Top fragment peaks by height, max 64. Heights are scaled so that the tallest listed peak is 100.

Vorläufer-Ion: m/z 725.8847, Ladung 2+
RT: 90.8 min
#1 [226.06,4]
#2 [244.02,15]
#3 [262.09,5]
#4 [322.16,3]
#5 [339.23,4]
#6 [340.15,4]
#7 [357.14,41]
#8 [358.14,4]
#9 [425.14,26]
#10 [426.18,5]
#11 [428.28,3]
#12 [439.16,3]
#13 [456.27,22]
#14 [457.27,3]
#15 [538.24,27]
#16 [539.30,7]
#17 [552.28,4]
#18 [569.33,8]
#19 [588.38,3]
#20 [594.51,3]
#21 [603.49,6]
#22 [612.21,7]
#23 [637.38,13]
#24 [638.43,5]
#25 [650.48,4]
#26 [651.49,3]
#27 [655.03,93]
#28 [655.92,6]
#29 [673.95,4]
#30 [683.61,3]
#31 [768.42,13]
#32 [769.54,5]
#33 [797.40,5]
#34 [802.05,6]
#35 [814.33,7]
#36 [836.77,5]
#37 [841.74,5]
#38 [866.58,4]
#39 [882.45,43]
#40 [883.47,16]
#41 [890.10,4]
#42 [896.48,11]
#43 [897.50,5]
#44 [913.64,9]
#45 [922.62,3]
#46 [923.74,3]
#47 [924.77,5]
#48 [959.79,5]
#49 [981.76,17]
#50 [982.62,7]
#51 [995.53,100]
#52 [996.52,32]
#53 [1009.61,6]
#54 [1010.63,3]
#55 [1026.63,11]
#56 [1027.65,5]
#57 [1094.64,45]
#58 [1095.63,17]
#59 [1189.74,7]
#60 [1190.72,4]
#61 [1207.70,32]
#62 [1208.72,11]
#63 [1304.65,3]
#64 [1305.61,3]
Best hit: NELVLNMVLYDK, 99%
Chemical formula: C65H107N15O20S
Calculated monoisotopic mass: 1449.7538 Da
Matched intensity: 74%
Bonds covered: 10 of 11
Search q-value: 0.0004
Protein: Lppt protein (mhp384, Q600S0)
Protein positions: 263-274
Taxon: Mesomycoplasma hyopneumoniae
Order not fixed by the main ion series: N1-E2
Matched peaks: 262.09 [y2+]; 425.14 [y3+]; 538.24 [y4+]; 637.38 [y5+]; 768.42 [y6+]; 882.45 [y7+]; 995.53 [y8+]; 1094.64 [y9+]; 1207.70 [y10+]; 244.02 [b2+]; 357.14 [b3+]; 456.27 [b4+]; 569.33 [b5+]; 814.33 [b7+]; 913.64 [b8+]; 1026.63 [b9+]; 1304.65 [b11+]; 226.06 [b2-H2O+]; 339.23 [b3-H2O+]; 340.15 [b3-NH3+]; 439.16 [b4-NH3+]; 552.28 [b5-NH3+]; 797.40 [b7-NH3+]; 896.48 [b8-NH3+]; 1009.61 [b9-NH3+]; 428.28 [a4+]; 358.14 [b3+ 13C]; 426.18 [y3+ 13C]; 457.27 [b4+ 13C]; 539.30 [y4+ 13C]; 638.43 [y5+ 13C]; 769.54 [y6+ 13C]; 883.47 [y7+ 13C]; 897.50 [b8-NH3+ 13C]; 996.52 [y8+ 13C]; 1010.63 [b9-NH3+ 13C]; 1027.65 [b9+ 13C]; 1095.63 [y9+ 13C]; 1208.72 [y10+ 13C]; 1305.61 [b11+ 13C]

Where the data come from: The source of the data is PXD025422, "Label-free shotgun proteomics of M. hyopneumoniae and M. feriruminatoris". Species listed for the study: Mesomycoplasma hyopneumoniae 232 and Mycoplasma feriruminatoris. Protein digestion was performed with trypsin. Acquired on LTQ Orbitrap Velos with CID. Expect fragment mass errors of up to 0.5 m/z.